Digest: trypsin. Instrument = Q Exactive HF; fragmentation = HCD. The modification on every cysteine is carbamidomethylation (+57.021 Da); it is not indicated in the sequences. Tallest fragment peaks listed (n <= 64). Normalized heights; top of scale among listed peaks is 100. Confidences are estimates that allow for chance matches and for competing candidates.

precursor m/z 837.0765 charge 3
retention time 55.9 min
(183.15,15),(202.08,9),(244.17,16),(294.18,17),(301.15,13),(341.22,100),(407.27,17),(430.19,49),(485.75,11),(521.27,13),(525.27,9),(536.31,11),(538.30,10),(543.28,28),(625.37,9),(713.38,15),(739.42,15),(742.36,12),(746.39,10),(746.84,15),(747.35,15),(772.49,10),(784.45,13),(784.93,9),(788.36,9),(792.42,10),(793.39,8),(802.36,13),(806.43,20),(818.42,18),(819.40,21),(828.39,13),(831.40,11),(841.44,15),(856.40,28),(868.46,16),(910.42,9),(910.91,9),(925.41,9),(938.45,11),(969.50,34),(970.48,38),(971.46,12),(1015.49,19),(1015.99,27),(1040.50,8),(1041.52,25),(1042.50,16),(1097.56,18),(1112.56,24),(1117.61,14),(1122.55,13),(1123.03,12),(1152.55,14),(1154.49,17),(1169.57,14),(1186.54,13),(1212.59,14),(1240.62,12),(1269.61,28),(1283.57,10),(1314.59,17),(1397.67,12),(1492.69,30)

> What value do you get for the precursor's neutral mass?
2508.208 Da [(m/z − 1.00728) × 3].

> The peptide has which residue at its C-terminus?
Lysine, K.

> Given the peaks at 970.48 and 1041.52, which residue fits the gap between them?
The residue matching the gap of 71.04 is alanine (A), residue mass 71.04.

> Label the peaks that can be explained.
y3 (341.22), b9 (970.48), y9 (969.50), y13 (1269.61), b10 (1041.52), b11 (1112.56), y11 (1097.56), y8 (868.46), y2 (244.17), b7 (713.38), y7 (739.42), b8 (841.44), b12 (1169.57), y12 (1212.59), b12-NH3 (1152.55), b10^2+ (521.27), y15 (1397.67), b21^2+ (971.46), b13 (1240.62), prec-NH3^3+ (831.40), b9^2+ (485.75), y6 (625.37)

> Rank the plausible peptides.
1. KAAAEELQEAAGAGDGATENGVQPPK (99%)

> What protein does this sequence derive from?
Ribosome production factor 1 (RPF1, Q9H9Y2), residues 19 to 44.

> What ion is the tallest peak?
The identity of the m/z 341.22 peak is y3: the last 3 residues (PPK), charge 1+.

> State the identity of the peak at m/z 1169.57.
m/z 1169.57 is due to b12, that is, the first 12 residues (KAAAEELQEAAG), charge 1+.

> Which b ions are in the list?
b7, b8, b9, b10, b11, b12, b13 and b21.